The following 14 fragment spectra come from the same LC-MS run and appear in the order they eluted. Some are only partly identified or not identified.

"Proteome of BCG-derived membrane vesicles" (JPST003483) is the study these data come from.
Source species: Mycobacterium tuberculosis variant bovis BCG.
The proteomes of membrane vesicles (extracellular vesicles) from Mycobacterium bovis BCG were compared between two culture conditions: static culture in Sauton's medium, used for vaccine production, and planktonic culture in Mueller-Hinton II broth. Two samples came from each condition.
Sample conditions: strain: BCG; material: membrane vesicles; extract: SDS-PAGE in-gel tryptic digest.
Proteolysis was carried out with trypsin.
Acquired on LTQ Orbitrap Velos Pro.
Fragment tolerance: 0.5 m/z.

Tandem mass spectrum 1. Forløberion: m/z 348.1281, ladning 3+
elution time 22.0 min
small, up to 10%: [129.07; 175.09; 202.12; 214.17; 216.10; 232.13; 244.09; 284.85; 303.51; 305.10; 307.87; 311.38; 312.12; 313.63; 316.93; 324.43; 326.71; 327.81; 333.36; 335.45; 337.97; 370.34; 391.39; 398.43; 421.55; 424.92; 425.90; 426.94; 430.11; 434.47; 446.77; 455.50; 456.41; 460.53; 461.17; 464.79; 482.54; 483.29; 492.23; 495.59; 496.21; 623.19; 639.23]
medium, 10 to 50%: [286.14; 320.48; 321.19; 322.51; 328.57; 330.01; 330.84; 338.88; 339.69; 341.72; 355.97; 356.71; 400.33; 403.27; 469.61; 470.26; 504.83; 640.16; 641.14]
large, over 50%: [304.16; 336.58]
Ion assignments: 175.09 is y1 +R | 304.16 is y2 +E | 403.27 is y3 +V | 400.33 is y6^2 +IDD(+52.91) | 244.09 is b2 +NE | 640.16 is b5 +IDD(+52.91) | 320.48 is b5^2 | 216.10 is a2 | 286.14 is y4^2 or y2-18
Putative peptide: NEIDDVER + an iron(III) ion in place of three protons (+52.911 Da) (site open)
Conf.: 90%
Source protein: Type 1 encapsulin shell protein (enc, I6WZG6)

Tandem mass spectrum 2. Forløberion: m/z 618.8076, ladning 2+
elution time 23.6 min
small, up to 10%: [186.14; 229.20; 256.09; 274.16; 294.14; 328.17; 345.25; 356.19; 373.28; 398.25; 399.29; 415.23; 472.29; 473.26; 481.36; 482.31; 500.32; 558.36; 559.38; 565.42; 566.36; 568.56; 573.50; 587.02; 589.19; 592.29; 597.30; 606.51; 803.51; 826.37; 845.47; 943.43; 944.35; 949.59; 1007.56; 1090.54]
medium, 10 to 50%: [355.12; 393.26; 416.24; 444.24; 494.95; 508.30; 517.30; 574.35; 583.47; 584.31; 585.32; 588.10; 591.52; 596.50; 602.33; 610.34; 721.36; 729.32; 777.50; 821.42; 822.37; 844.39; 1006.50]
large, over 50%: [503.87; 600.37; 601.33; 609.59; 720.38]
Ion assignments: 294.14 is y2 +FK | 393.26 is y3 +V | 508.30 is y4 +D | 720.38 is y6 +PD | 821.42 is y7 +T | 1006.50 is y8 +K(+57.02) | 503.87 is y8^2 | 416.24 is b3 +TEK(+57.02) | 517.30 is b4 +T | 729.32 is b6 +PD | 844.39 is b7 +D | 943.43 is b8 +V | 472.29 is b8^2 | 1090.54 is b9 +F | 803.51 is y7-18 | 494.95 is y8-18^2 | 398.25 is b3-18 | 399.29 is b3-17 | 500.32 is b4-17 | 826.37 is b7-18 | 609.59 is precursor-18^2 | 721.36 is y6 M+1 | 822.37 is y7 M+1 | 845.47 is b7 M+1 | 944.35 is b8 M+1 | 1007.56 is y8 M+1
Putative peptide: TEK(+57.02)TPDDVFK
Conf.: 70%

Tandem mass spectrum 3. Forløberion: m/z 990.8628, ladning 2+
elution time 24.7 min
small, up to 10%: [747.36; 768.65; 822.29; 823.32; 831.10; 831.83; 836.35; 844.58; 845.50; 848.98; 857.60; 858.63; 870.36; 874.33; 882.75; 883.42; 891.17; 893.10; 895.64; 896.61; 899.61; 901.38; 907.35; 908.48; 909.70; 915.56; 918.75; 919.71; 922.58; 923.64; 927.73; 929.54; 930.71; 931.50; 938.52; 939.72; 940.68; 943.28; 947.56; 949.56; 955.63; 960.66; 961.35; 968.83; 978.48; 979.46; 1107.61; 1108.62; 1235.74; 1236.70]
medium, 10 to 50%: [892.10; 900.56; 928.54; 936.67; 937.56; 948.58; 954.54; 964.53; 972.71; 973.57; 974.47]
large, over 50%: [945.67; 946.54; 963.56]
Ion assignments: 747.36 is y7 | 907.35 is y8 +C(+57.02) | 978.48 is y9 +A | 1107.61 is y10 +E | 874.33 is b7 | 979.46 is y9 M+1 | 1108.62 is y10 M+1
Putative peptide: C(+57.02)C(+57.02)AADDKEAC(+57.02)FAVEGPK + an iron(III) ion in place of three protons (+52.911 Da) (site open)
Conf.: 40%

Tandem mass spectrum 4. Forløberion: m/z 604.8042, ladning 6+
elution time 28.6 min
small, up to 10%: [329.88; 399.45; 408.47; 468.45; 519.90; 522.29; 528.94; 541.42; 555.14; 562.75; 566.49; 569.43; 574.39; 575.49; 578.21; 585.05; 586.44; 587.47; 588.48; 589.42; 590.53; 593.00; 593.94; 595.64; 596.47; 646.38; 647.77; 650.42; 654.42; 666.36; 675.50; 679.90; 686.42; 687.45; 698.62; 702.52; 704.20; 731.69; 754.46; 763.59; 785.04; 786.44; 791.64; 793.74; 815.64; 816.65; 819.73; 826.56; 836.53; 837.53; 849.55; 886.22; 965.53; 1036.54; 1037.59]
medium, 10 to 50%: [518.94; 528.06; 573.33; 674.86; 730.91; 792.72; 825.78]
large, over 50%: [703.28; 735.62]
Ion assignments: 590.53 is y5 | 1036.54 is y9 | 518.94 is y9^2 | 573.33 is b5 | 686.42 is b6 +I | 815.64 is b7 +E | 792.72 is b22^3 | 825.78 is b23^3 +V | 574.39 is b5 M+1 | 1037.59 is y9 M+1
Putative peptide: TKLDDIELDDNAKPANSHVALNVITDDDGTERK picked at isotope +1
Conf.: 65%
Other contenders: TKLDDIELDDNAKPAN(+0.98)SHVALNVITDDDGTERK [5%]; TKLDDIELDDNAKPANSHVALN(+0.98)VITDDDGTERK [5%]
Either deamidation, or the instrument picked a heavier isotope.

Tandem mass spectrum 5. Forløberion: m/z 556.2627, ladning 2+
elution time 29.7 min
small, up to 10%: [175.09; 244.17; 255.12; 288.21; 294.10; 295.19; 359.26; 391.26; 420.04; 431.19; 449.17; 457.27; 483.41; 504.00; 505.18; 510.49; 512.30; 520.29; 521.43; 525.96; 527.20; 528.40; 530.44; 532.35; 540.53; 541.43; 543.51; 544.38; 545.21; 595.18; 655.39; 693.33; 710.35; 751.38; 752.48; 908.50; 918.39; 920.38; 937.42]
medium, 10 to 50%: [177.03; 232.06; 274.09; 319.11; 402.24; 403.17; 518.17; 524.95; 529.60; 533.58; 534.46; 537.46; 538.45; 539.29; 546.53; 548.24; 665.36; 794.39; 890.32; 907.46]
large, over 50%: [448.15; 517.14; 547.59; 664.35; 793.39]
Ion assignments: 175.09 is y1 +R | 288.21 is y2 +L | 402.24 is y3 +N | 517.14 is y4 +D | 664.35 is y5 +F | 793.39 is y6 +E | 907.46 is y7 +N | 319.11 is b2 +(+57.02)-FN | 448.15 is b3 +E | 595.18 is b4 +F | 710.35 is b5 +D | 937.42 is b7 +NL | 431.19 is b3-17 | 693.33 is b5-17 | 920.38 is b7-17 | 177.03 is a1 | 547.59 is precursor-18^2 | 449.17 is b3 M+1 | 518.17 is y4 M+1 | 665.36 is y5 M+1 | 794.39 is y6 M+1 | 908.50 is y7 M+1
Putative peptide: (+57.02)-FNEFDNLR
Conf.: 85%
PTMs: carbamidomethylation on the N-terminus
Backbone bonds with an ion: 7 of 7
Source protein: Proteasome subunit alpha (prcA, P9WHU1)

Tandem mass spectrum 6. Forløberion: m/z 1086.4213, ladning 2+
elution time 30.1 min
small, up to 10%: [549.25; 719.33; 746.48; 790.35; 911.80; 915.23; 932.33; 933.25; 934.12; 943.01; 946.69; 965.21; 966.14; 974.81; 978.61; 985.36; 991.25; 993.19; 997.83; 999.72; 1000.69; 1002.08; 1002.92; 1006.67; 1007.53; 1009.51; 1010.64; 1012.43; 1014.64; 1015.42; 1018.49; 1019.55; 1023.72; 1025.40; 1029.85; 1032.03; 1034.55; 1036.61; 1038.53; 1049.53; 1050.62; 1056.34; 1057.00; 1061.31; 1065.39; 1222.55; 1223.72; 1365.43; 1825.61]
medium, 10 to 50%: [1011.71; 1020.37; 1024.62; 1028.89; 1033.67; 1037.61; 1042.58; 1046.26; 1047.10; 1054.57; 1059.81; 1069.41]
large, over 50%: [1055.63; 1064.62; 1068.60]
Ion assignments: 549.25 is y5 | 719.33 is y7 +GL | 790.35 is y8 +A | 1010.64 is y10 +GY | 1028.89 is y19^2 | 1061.31 is b9 | 1825.61 is b17 | 746.48 is b7-18 | 1020.37 is y19-18^2 or y19-17^2
Putative peptide: DGAPLM(+15.99)YDETGYAGLSDTAR and an iron(III) ion in place of three protons (+52.911 Da), position not fixed by the fragments
Conf.: 40%

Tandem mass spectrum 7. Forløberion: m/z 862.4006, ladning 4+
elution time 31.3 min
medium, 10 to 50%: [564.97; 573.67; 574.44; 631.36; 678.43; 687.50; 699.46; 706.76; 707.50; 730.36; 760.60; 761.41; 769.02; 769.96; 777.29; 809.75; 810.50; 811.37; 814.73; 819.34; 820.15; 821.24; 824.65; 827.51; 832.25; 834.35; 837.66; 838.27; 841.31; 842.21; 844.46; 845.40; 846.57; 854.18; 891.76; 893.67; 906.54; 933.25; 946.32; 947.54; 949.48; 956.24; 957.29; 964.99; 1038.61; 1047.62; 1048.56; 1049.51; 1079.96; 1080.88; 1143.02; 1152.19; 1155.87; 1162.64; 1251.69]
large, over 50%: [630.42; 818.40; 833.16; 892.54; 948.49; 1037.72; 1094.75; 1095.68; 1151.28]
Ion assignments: 891.76 is y15^2 | 956.24 is y16^2 +Q | 1037.72 is y17^2 +Y | 1094.75 is y18^2 +N | 1151.28 is y19^2 +I | 818.40 is b9 | 946.32 is b10 +Q | 573.67 is b12^2 +AE | 630.42 is b13^2 +I | 687.50 is b14^2 +N | 769.02 is b15^2 +Y | 833.16 is b16^2 +Q | 906.54 is b17^2 +F | 819.34 is b9 M+1
Putative peptide: GHHEVGSGGQAEINYQFN(+0.98)SLLHAADDM(+15.99)QLYK
Conf.: 40%
Other contenders: GHHEVGSGGQAEINYQFNSLLHAADDM(+15.99)Q(+0.98)LYK [25%]; GHHEVGSGGQAEINYQ(+0.98)FNSLLHAADDM(+15.99)QLYK [10%]
Same sequence; the site is what is uncertain.

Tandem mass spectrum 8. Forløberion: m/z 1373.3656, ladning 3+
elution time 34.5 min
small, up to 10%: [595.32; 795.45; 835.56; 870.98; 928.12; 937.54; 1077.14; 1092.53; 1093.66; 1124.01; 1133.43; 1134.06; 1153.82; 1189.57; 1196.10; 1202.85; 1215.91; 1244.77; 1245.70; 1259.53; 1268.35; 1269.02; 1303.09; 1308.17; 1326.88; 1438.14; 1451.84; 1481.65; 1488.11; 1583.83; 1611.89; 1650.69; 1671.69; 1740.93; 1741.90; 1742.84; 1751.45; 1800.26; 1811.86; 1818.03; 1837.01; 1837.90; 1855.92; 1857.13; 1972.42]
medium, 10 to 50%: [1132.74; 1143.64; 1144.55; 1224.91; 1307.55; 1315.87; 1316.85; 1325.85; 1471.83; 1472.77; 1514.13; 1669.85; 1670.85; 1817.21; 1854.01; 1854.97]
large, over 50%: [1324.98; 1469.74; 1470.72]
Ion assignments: 1143.64 is y10 | 1469.74 is y13 +PQT | 1669.85 is y15 +SI | 835.56 is y15^2 | 1740.93 is y16 +A | 870.98 is y16^2 | 1811.86 is y17 +A | 1132.74 is y21^2 | 1817.21 is y33^2 | 1741.90 is b15 | 1854.97 is b16 +L | 928.12 is b16^2 | 1224.91 is b22^2 | 1324.98 is b24^2 +SI | 1751.45 is b32^2 | 1972.42 is b36^2 | 1451.84 is y13-18 | 1837.01 is b16-18 | 1189.57 is b21^2 or y22^2 | 1144.55 is y10 M+1 | 1470.72 is y13 M+1 | 1670.85 is y15 M+1 | 1742.84 is b15 M+1 | 1855.92 is b16 M+1
Putative peptide: NKIEPQ(+0.98)APVDKDLYELPPEEAASIPQTPTQLSDVIDR
Conf.: 30%
Other contenders: N(+0.98)KIEPQAPVDKDLYELPPEEAASIPQTPTQLSDVIDR [20%]; NKIEPQAPVDKDLYELPPEEAASIPQ(+0.98)TPTQLSDVIDR [10%]
Same sequence; the site is what is uncertain.

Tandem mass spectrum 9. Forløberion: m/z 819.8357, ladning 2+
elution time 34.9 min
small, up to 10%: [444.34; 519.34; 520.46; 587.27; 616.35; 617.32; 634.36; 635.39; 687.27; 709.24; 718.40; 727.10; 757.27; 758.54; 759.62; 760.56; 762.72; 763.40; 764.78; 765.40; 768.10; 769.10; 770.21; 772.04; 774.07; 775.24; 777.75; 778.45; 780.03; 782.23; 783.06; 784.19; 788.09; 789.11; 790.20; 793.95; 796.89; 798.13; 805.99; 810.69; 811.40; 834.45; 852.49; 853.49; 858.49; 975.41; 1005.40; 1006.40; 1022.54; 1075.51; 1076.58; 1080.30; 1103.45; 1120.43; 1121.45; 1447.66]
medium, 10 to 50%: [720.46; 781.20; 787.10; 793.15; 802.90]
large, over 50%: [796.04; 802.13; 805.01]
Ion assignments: 519.34 is y5 | 634.36 is y6 +D | 852.49 is y8 +AF | 1022.54 is y10 +GL | 787.10 is b7 | 1005.40 is b9 +AF | 1120.43 is b10 +D | 444.34 is y4-18 | 616.35 is y6-18 | 763.40 is y7-18 | 834.45 is y8-18 | 520.46 is y5 M+1 | 635.39 is y6 M+1 | 788.09 is b7 M+1 | 853.49 is y8 M+1 | 1006.40 is b9 M+1 | 1121.45 is b10 M+1
Putative peptide: SVFDDGLAFDGSSIR plus an iron(III) ion in place of three protons (+52.911 Da), site not determined
Conf.: 40%

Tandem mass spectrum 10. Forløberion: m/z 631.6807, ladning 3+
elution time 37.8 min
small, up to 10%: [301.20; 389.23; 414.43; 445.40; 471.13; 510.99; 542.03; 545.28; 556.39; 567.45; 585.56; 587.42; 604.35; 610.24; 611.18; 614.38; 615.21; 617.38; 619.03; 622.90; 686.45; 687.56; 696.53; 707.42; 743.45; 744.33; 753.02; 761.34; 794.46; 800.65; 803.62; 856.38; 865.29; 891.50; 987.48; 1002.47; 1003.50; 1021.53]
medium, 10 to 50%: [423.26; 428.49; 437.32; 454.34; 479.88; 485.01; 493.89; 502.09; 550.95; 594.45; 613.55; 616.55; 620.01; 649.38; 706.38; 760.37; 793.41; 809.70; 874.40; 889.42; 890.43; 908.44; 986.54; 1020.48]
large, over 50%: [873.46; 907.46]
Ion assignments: 389.23 is y3 +LEK | 649.38 is y5 +FI | 706.38 is y6 +G | 793.41 is y7 +S | 907.46 is y8 +N | 454.34 is y8^2 | 1020.48 is y9 +I | 510.99 is y9^2 | 567.45 is y10^2 +L | 301.20 is b2 +DK(+57.02) | 545.28 is b4 +ML | 760.37 is b6 +TN | 873.46 is b7 +L | 437.32 is b7^2 | 986.54 is b8 +I | 493.89 is b8^2 | 550.95 is b9^2 +N | 594.45 is b10^2 +S | 622.90 is b11^2 +G | 696.53 is b12^2 +F | 753.02 is b13^2 +I | 809.70 is b14^2 +L | 445.40 is y8-18^2 | 1003.50 is y9-17 | 856.38 is b7-17 | 889.42 is y15^2 or y8-18 | 707.42 is y6 M+1 | 761.34 is b6 M+1 | 794.46 is y7 M+1 | 874.40 is b7 M+1 | 908.44 is y8 M+1 | 987.48 is b8 M+1 | 1021.53 is y9 M+1
Putative peptide: DK(+57.02)MLTNLINSGFILEK
Conf.: 30%
Other contenders: (+57.02)-DKMLTNLINSGFILEK [25%]; D(+57.02)KMLTNLINSGFILEK [15%]
Same sequence; the site is what is uncertain.

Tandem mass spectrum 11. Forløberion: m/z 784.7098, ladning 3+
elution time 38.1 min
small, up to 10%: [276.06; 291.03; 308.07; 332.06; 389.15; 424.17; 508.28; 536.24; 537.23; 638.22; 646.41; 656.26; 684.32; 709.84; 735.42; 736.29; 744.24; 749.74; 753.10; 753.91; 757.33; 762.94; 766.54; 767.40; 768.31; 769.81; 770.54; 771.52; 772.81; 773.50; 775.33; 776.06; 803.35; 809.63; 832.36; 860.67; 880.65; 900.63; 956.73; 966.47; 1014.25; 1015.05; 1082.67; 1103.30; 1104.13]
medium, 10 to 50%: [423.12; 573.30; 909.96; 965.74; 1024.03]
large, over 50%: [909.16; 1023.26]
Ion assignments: 735.42 is y7 | 860.67 is y15^2 | 909.16 is y16^2 +P | 965.74 is y17^2 +L | 1023.26 is y18^2 +D | 308.07 is b2 +FC(+57.02) | 423.12 is b3 +D | 536.24 is b4 +L | 753.10 is b12^2 | 766.54 is y13-18^2 | 508.28 is a4 | 424.17 is b3 M+1 | 537.23 is b4 M+1
Putative peptide: FC(+57.02)DLPGIMQH(+57.02)FTIPASAFDK
Conf.: 70%

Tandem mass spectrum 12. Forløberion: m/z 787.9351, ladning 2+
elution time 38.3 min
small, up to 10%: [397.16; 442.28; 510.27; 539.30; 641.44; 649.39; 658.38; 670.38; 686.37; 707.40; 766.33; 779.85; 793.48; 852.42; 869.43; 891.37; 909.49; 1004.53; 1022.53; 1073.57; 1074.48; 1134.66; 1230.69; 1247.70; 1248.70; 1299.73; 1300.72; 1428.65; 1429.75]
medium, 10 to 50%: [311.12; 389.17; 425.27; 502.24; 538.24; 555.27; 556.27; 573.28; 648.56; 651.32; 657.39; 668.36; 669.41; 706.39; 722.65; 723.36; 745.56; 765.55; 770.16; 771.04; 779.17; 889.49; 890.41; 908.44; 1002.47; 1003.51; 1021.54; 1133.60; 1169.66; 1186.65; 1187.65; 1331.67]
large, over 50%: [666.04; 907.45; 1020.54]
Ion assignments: 389.17 is y3 +LEK | 502.24 is y4 +I | 649.39 is y5 +F | 706.39 is y6 +G | 793.48 is y7 +S | 397.16 is y7^2 | 907.45 is y8 +N | 1020.54 is y9 +I | 1133.60 is y10 +L | 1247.70 is y11 +N | 666.04 is y12^2 +T(-18.01) | 722.65 is y13^2 +L | 442.28 is b4 | 555.27 is b5 +L | 668.36 is b6 +I | 869.43 is b8 +NS | 1073.57 is b10 +GF | 1186.65 is b11 +I | 1299.73 is b12 +L | 1428.65 is b13 +E | 889.49 is y8-18 | 890.41 is y8-17 | 1002.47 is y9-18 | 1003.51 is y9-17 | 1230.69 is y11-17 | 311.12 is b3-17 | 425.27 is b4-17 | 538.24 is b5-17 | 651.32 is b6-17 | 852.42 is b8-17 | 1169.66 is b11-17 | 779.17 is precursor-18^2 | 779.85 is precursor-17^2 | 539.30 is b5-17 M+1 | 707.40 is y6 M+1 | 891.37 is y8-17 M+1 | 908.44 is y8 M+1 | 1004.53 is y9-17 M+1 | 1021.54 is y9 M+1 | 1134.66 is y10 M+1 | 1248.70 is y11 M+1 | 1300.72 is b12 M+1
Putative peptide: MLT(-18.01)NLINSGFILEK
Conf.: 90%
PTMs: dehydration on T3
Backbone bonds with an ion: 13 of 13
Source protein: Glutamine synthetase (glnA1, P9WN39)

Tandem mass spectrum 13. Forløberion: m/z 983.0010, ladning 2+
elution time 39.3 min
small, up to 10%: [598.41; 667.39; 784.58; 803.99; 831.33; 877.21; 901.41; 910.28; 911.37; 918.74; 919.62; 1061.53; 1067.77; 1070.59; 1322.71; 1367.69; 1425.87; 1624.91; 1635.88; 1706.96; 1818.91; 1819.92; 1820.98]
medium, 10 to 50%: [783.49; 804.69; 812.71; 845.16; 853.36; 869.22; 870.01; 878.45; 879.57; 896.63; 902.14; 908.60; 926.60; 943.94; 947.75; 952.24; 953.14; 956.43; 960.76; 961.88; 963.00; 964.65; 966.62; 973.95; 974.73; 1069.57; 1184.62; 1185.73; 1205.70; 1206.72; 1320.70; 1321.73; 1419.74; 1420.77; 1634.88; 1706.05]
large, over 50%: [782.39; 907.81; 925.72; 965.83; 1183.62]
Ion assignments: no ion series assigned
Putative peptide: unassigned

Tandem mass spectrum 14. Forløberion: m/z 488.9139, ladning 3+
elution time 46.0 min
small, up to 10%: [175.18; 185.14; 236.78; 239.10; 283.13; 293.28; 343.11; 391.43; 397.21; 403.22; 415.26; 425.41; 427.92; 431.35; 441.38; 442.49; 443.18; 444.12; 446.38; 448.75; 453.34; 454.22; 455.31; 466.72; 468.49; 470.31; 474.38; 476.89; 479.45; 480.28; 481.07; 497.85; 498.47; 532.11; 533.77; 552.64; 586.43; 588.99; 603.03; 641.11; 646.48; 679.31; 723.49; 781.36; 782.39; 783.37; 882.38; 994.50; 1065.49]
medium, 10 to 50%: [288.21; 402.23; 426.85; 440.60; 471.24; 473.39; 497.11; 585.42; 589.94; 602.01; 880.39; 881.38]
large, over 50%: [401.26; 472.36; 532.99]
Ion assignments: 175.18 is y1 +R | 288.21 is y2 +I | 401.26 is y3 +L | 472.36 is y4 +A | 585.42 is y5 +I | 185.14 is b2 +AL | 781.36 is b7 | 880.39 is b8 +V | 440.60 is b8^2 | 497.11 is b9^2 +I | 532.99 is b10^2 +A | 402.23 is y3 M+1 | 473.39 is y4 M+1 | 586.43 is y5 M+1
Putative peptide: ALDALDEVIALIR, carrying an iron(III) ion in place of three protons (+52.911 Da) at an undetermined site
Conf.: 90%
Source protein: DNA gyrase subunit A (gyrA, P9WG47)